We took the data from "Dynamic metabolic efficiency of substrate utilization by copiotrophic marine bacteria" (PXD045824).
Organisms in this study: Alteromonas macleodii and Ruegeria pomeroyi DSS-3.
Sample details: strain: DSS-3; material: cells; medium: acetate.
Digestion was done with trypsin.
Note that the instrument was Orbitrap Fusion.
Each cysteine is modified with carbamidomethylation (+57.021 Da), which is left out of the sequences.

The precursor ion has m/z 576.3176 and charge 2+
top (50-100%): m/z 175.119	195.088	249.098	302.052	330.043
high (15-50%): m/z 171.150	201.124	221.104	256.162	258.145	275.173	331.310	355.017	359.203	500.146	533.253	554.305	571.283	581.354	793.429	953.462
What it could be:
1. TTRPDGVHLR [fairly confident]
PTMs: none
Elemental formula: C48H82N18O15
Error: -0.0 ppm
Share of listed intensity explained: 25%
Bond coverage: 3 of 9
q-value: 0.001
Species: Ruegeria pomeroyi
Measured neutral mass: 1150.621 Da
Order taken from the database: T1-R3, P4-D5, G6-L9
Fragment ions:
175.119: y1+
581.354: y5+
793.429: y7+
359.203: b3+
571.283: b5+